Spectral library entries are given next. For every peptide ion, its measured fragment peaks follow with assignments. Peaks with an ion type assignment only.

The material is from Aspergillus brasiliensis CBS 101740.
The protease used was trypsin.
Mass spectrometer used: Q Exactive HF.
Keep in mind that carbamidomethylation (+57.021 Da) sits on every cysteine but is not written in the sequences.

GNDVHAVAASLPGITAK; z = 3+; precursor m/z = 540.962
<peaks>
> 129.102: 2023 <y1-H2O>
> 130.085: 440 <y1-NH3>
> 147.112: 1029 <y1>
> 200.139: 801 <y2-H2O>
> 268.165: 1254 <internal LPG>
> 293.681: 4182 <y6++>
> 319.197: 1943 <y3>
> 369.213: 499 <internal ASLP>
> 440.249: 834 <internal PGITA>
> 489.302: 1615 <y5>
> 523.227: 667 <b5>
> 566.271: 479 <a6>
> 568.345: 604 <y6-H2O>
> 586.355: 10000 <y6>
> 594.259: 1593 <b6>
> 693.331: 2081 <b7>
> 764.366: 1647 <b8>
> 786.474: 422 <y8>
> 835.400: 1427 <b9>
> 904.424: 2466 <b10-H2O>
> 922.443: 1312 <b10>
</peaks>
Match confidence: 99%

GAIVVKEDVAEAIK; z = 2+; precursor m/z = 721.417
<peaks>
> 102.056: 492 <Imm-E>
> 129.102: 3313 <y1-H2O>
> 130.086: 1331 <y1-NH3>
> 147.112: 3281 <y1>
> 185.165: 561 <internal IV-CO>
> 201.087: 619 <internal AE>
> 213.160: 600 <internal IV>
> 214.154: 443 <a3>
> 228.171: 933 <internal VK>
> 242.149: 10000 <b3>
> 260.197: 1663 <y2>
> 313.222: 2018 <y3-H2O>
> 331.234: 1317 <y3>
> 341.217: 5542 <b4>
> 440.285: 1422 <b5>
> 456.270: 501 <b9++>
> 460.277: 799 <y4>
> 472.238: 490 <internal VKED>
> 501.775: 2251 <y9++>
> 531.311: 1035 <y5>
> 551.313: 1183 <y10++>
> 600.843: 1100 <y11++>
> 630.379: 1032 <y6>
> 657.382: 811 <y12++>
> 697.429: 461 <b7>
> 745.412: 1788 <y7>
> 812.446: 616 <b8>
> 856.434: 1332 <y8-H2O>
> 874.449: 4080 <y8>
> 911.513: 723 <b9>
> 982.542: 474 <b10>
> 1002.541: 6631 <y9>
> 1101.612: 5747 <y10>
> 1111.600: 520 <b11>
> 1182.629: 1361 <b12>
> 1200.686: 2064 <y11>
</peaks>
Match confidence: 99%

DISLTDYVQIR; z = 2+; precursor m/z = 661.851
<peaks>
> 136.076: 594 <Imm-Y>
> 175.119: 1302 <y1>
> 201.123: 10000 <a2>
> 229.118: 2372 <b2>
> 298.139: 2205 <b3-H2O>
> 316.150: 1433 <b3>
> 411.223: 449 <b4-H2O>
> 416.259: 872 <y3>
> 515.328: 1062 <y4>
> 678.394: 2705 <y5>
> 793.419: 2251 <y6>
> 894.465: 5273 <y7>
> 1077.553: 481 <y9-NH3>
> 1094.580: 4280 <y9>
</peaks>
Match confidence: 99%

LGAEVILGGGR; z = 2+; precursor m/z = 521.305
<peaks>
> 84.045: 1002 <Imm-E-H2O>
> 86.097: 10000 <Imm-L/I>
> 143.118: 985 <a2>
> 171.113: 1840 <b2>
> 175.119: 2041 <y1>
> 346.182: 1099 <y4>
> 357.175: 674 <internal GAEV>
> 459.267: 2050 <y5>
> 572.345: 2445 <y6>
> 671.419: 1648 <y7>
> 800.462: 794 <y8>
> 928.520: 917 <y10>
</peaks>
Match confidence: 99%